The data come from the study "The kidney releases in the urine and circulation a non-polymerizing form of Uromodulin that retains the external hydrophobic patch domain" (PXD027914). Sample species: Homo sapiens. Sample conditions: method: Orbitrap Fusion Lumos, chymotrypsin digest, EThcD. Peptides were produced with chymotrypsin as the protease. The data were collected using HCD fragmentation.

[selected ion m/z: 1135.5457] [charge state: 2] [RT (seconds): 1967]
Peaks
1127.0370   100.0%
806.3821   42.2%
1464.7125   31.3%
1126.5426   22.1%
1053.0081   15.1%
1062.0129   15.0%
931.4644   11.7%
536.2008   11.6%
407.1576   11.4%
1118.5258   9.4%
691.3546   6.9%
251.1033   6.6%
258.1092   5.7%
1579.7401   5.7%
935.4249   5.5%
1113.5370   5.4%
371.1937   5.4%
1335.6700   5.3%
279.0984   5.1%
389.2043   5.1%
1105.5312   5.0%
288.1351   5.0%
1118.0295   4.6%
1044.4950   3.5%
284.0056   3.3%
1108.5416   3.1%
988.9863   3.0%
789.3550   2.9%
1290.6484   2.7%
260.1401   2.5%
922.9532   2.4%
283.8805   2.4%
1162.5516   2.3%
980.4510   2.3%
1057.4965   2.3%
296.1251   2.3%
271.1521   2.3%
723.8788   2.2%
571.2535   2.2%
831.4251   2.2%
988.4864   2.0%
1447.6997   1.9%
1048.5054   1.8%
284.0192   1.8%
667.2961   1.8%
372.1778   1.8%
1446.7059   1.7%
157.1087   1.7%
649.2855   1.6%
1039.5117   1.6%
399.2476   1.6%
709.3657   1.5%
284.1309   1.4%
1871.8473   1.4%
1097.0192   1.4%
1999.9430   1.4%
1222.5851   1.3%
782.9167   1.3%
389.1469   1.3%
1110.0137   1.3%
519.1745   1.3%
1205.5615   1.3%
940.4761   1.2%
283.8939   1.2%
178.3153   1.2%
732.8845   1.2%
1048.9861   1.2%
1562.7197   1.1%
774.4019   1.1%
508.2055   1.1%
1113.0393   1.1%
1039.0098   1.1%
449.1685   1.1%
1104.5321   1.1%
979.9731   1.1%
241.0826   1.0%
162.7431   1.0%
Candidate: RNKYEDEINKRTNAENEF - high, 99%
Chemical formula: C95H148N30O35 | Theoretical neutral mass: 2269.0723 Da | Share of listed intensity explained: 68% | Bond coverage: 15 of 17 | Stretches of unproven order: Y4-E5, A14-E15
Annotation: b2 at 271.15, b3 at 399.25, b5 at 691.35, b11++ at 723.88, b12++ at 774.40, b6-NH3 at 789.36, b6 at 806.38, b13++ at 831.43, b15-NH3++ at 922.95, b15++ at 931.46, b7 at 935.42, b16-NH3++ at 979.97, y8 at 980.45, b16++ at 988.49, b16++ M+1 at 988.99, b17-NH3++ at 1044.50, b8 at 1048.51, y17-NH3++ at 1048.99, b17++ at 1053.01, y17++ at 1057.50, y9 at 1108.54, precursor-H2O++ at 1126.54, precursor-NH3++ at 1127.04, b9 at 1162.55, y10-NH3 at 1205.56, y10 at 1222.59, b10 at 1290.65, y11 at 1335.67, y12-H2O at 1446.71, y12-H2O M+1 at 1447.70, y12 at 1464.71, y13-NH3 at 1562.72, y13 at 1579.74, y15 at 1871.85, y16 at 1999.94